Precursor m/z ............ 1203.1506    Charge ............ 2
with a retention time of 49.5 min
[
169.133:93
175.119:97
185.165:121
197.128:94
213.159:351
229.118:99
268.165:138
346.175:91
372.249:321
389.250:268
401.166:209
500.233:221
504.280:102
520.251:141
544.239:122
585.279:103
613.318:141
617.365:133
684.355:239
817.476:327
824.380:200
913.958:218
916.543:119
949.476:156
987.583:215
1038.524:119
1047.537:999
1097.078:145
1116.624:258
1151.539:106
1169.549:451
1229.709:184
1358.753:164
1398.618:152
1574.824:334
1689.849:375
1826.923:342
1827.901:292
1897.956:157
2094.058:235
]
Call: VLVPVAHDSEEIEAVSIIDTLR (0.99)
PTMs: none
Calculated monoisotopic mass: 2404.2850 Da
Precursor error: +0.7 ppm
Bond coverage: 16 of 21
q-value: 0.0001
Protein's organism: Toxoplasma gondii
Measured neutral mass: 2404.287 Da
Fragment annotation: 1047.537 -> b10; 1689.849 -> y15; 213.159 -> b2; 1826.923 -> y16; 1574.824 -> y14; 817.476 -> y7; 389.250 -> y3; 1116.624 -> y10; 2094.058 -> y19; 913.958 -> y16 2+; 987.583 -> y9; 1229.709 -> y11; 1358.753 -> y12; 1897.956 -> y17; 949.476 -> y17 2+; 1097.078 -> y20 2+; 520.251 -> internal PVAHD; 268.165 -> internal PVA; 617.365 -> y5; 185.165 -> a2; 1038.524 -> y19-H2O 2+; 916.543 -> y8; 504.280 -> y4; 229.118 -> internal ID; 175.119 -> y1; 197.128 -> internal VP; 169.133 -> internal VP-CO

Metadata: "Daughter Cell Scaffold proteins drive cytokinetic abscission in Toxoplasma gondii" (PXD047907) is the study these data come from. Sampled organism(s): Toxoplasma gondii GT1. The sample: material: tachyzoites. Cleavage enzyme: trypsin. Data were collected on Q Exactive.